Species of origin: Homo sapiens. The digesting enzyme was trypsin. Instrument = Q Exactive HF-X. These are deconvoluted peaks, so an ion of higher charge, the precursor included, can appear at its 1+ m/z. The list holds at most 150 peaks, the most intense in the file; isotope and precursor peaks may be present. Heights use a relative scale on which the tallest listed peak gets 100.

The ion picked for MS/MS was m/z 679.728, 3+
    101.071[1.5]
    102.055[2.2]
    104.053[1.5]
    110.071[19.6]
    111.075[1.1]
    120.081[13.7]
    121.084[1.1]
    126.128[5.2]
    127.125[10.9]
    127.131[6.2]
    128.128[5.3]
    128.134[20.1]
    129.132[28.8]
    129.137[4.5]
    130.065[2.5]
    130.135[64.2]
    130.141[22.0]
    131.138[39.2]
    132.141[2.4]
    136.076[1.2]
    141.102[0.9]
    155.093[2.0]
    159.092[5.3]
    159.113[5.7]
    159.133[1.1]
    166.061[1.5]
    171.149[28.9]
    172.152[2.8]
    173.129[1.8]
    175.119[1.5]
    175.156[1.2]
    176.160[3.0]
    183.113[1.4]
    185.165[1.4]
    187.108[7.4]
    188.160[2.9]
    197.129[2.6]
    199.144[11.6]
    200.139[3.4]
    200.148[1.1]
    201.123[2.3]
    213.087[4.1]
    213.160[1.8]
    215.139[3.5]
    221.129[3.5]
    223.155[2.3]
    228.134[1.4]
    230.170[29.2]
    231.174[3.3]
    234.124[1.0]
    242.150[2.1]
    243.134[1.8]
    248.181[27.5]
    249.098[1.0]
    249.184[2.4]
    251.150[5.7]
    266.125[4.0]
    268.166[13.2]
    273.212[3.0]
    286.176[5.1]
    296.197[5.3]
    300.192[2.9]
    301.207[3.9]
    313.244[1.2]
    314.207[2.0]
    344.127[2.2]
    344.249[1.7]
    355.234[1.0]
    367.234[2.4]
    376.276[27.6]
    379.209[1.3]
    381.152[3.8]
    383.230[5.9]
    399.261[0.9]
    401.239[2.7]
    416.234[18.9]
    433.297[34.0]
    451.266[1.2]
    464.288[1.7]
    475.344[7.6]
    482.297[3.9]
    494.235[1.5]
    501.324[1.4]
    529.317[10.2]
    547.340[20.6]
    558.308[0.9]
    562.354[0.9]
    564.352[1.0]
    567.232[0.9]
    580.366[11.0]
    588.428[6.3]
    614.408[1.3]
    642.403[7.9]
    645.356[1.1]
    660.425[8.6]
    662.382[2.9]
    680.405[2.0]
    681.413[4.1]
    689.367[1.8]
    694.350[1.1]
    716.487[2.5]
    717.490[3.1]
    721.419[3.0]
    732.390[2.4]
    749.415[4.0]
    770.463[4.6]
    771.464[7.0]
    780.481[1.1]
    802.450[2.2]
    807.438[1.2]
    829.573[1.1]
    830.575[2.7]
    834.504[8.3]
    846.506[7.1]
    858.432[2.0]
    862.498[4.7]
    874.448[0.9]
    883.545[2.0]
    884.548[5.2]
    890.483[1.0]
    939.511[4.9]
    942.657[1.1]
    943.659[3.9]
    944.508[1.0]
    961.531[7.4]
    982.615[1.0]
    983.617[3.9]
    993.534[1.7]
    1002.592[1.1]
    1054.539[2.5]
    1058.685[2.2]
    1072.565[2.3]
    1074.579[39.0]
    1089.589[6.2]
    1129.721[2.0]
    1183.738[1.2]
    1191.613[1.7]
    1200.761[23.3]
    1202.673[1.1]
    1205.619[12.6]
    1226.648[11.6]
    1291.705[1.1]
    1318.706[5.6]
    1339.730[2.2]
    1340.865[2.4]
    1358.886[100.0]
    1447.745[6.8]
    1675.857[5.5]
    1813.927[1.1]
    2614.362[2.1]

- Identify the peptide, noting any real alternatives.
  VVSVLTVLHQDWLNGK[TMT6plex]
Probability correct: 99%
Could also be: none found

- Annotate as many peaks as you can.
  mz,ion
101.071,immonium Q
110.071,immonium H
111.075,immonium H isotope
126.128,reporter ion
127.125,reporter ion
127.131,reporter ion
128.128,reporter ion
128.134,reporter ion
129.132,reporter ion
129.137,reporter ion
130.135,reporter ion
130.141,reporter ion
131.138,reporter ion
132.141,reporter ion isotope
159.092,immonium W
171.149,a2
172.152,a2 isotope
199.144,b2
200.148,b2 isotope
230.170,intact tag
231.174,intact tag isotope
268.166,b3-H2O
286.176,b3
296.197,int(VLT-H2O)
300.192,int(SVL)
314.207,int(VLT)
367.234,b4-H2O
376.276,y1
379.209,int(LHQ)
381.152,int(HQD)
399.261,int(VSVL)
401.239,int(SVLT)
433.297,y2
451.266,int(TVLH)
494.235,int(LHQD)
547.340,y3
567.232,int(HQDW)
660.425,y4
846.506,y5
944.508,y6-NH3
961.531,y6
1072.565,y7-NH3
1089.589,y7
1226.648,y8
1339.730,y9

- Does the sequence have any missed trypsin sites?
  No missed sites.

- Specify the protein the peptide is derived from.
  Immunoglobulin gamma-1 heavy chain (P0DOX5), residues 304 to 319 (other genes whose proteins hold it: 3).

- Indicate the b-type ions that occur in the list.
  b2 and b3.

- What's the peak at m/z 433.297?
  The peak at m/z 433.297 is y2: the last 2 residues (GK), charge 1+.